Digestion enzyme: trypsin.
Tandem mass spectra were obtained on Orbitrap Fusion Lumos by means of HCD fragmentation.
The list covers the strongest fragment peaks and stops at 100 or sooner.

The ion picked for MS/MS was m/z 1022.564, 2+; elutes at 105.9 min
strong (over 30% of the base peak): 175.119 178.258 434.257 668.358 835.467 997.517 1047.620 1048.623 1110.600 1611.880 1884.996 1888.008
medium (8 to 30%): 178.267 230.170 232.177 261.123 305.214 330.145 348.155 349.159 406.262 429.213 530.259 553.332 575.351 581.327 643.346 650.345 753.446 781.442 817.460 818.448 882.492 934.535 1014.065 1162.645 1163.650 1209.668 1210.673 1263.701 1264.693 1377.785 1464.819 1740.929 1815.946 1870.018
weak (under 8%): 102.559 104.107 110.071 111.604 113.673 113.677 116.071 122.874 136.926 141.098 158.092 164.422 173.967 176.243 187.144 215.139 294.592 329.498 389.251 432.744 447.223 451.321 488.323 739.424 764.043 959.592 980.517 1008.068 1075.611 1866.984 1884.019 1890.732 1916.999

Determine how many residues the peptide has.
Its length is 15 residues.

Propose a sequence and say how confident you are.
(tmtpro)-EFSITDLVPYSVTLR (confidence 90%)

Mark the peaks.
{"y9 M+1": 1048.623, "b1": 434.257, "y9": 1047.620, "y7": 835.467, "b6": 997.517, "y1": 175.119, "b3": 668.358, "b7": 1110.600, "b2": 581.327, "a1": 406.262, "y11": 1263.701, "b4": 781.442, "tag ion": 305.214, "b8": 1209.668, "y8": 934.535, "b5": 882.492, "int PYS-H2O": 330.145, "b3-H2O": 650.345, "y5": 575.351, "int PY": 261.123, "a4": 753.446, "b14": 1870.018, "y10": 1162.645, "y7-NH3": 818.448, "a2": 553.332, "y7-H2O": 817.460, "int PYS": 348.155, "y3": 389.251, "y4": 488.323, "int IT": 215.139, "y1-NH3": 158.092, "int IT-CO": 187.144, "int VPYS": 447.223}

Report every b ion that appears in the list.
b1, b2, b3, b4, b5, b6, b7, b8 and b14.